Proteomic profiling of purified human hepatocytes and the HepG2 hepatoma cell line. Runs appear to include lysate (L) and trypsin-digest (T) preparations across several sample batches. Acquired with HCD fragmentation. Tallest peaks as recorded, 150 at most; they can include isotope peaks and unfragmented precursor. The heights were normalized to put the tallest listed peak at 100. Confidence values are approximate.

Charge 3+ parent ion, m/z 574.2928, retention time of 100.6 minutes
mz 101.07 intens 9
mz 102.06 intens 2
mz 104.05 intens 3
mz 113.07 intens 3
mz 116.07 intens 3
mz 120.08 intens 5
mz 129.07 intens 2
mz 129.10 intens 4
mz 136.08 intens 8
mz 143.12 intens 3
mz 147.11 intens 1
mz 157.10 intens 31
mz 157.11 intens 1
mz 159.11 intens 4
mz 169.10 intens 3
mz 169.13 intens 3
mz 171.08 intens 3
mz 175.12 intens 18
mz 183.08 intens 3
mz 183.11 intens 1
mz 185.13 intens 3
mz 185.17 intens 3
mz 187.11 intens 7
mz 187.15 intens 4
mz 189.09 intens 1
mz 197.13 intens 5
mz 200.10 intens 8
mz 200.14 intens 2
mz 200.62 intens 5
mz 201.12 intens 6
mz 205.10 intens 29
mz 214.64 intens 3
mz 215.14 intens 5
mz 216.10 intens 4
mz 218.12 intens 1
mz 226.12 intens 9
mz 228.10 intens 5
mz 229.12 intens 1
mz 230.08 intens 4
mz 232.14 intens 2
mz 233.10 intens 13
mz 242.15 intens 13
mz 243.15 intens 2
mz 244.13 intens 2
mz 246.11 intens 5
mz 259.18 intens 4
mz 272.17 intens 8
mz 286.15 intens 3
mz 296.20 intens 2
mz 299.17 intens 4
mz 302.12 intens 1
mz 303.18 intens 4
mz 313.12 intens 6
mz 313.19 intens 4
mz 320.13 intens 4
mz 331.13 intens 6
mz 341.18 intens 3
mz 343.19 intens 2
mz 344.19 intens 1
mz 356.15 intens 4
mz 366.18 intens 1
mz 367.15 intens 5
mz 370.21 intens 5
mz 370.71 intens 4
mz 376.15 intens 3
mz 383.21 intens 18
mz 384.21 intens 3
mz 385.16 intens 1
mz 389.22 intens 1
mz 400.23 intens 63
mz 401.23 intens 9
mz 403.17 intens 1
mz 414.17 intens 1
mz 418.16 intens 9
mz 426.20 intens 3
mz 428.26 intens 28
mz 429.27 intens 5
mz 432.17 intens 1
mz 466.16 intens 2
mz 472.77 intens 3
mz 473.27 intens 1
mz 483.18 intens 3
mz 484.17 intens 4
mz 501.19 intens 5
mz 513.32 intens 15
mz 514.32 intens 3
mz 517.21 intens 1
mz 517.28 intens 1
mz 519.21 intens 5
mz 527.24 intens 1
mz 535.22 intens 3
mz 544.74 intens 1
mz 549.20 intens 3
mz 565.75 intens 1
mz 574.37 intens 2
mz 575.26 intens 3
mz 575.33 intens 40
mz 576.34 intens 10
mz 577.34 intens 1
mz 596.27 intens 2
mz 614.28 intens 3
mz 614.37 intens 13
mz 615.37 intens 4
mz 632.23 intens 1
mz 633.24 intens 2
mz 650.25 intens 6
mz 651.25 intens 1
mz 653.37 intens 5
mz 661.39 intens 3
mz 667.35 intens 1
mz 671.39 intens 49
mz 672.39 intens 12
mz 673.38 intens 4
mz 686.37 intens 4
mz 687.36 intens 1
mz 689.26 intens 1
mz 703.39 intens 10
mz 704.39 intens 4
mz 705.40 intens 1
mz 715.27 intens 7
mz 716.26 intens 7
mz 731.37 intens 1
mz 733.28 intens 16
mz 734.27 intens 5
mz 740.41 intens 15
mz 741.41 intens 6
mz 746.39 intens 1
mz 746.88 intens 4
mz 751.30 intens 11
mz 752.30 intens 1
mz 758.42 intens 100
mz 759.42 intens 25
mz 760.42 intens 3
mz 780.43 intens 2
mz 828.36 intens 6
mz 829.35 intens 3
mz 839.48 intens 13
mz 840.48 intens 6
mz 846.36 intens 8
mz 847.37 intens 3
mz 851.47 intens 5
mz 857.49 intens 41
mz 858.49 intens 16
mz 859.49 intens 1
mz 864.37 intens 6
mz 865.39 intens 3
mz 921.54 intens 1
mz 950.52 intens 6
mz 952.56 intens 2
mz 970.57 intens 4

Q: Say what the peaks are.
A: 175.12 is y1 | 303.18 is y2 | 400.23 is y3 | 200.62 is y3^2 | 513.32 is y4 | 614.37 is y5 | 671.39 is y6 | 758.42 is y7 | 857.49 is y8 | 970.57 is y9 | 233.10 is b2 | 320.13 is b3 | 535.22 is b5 | 650.25 is b6 | 751.30 is b7 | 157.11 is y1-H2O | 286.15 is y2-NH3 | 383.21 is y3-NH3 | 299.17 is y5-NH3^2 | 653.37 is y6-H2O | 740.41 is y7-H2O | 839.48 is y8-H2O | 952.56 is y9-H2O | 302.12 is b3-H2O | 403.17 is b4-H2O | 517.21 is b5-H2O | 733.28 is b7-H2O | 734.27 is b7-NH3 | 846.36 is b8-H2O | 205.10 is a2 | 159.11 is internal-VS-CO | 169.10 is internal-VS-H2O | 171.08 is internal-ST-H2O | 187.11 is internal-VS | 187.15 is internal-TI-CO | 189.09 is internal-ST | 197.13 is internal-TI-H2O | 215.14 is internal-TI | 216.10 is internal-TN | 226.12 is internal-PQ | 228.10 is internal-SGT-H2O | 230.08 is internal-ND | 244.13 is internal-VSG | 246.11 is internal-SGT | 313.12 is internal-TND-H2O | 331.13 is internal-TND | 418.16 is internal-STND | 432.17 is internal-TNDT | 101.07 is imm Q | 104.05 is imm M | 384.21 is y3-NH3 iso1 | 401.23 is y3 iso1 | 514.32 is y4 iso1 | 615.37 is y5 iso1 | 651.25 is b6 iso1 | 672.39 is y6 iso1 | 741.41 is y7-H2O iso1 | 752.30 is b7 iso1 | 759.42 is y7 iso1 | 760.42 is y7 iso2 | 840.48 is y8-H2O iso1 | 847.37 is b8-H2O iso1 | 858.49 is y8 iso1 | 859.49 is y8 iso2

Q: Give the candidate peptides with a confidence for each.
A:
1. TMSTNDTIVSGTLPQR 99%

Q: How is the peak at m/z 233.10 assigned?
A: That's b2 at m/z 233.10, in other words the first 2 residues (TM), charge 1+.

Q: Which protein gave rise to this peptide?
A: Fatty acid synthase (FASN, P49327), residues 2072 to 2087.

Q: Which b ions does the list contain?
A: b2, b3, b5, b6 and b7.

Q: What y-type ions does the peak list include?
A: y1, y2, y3, y4, y5, y6, y7, y8 and y9.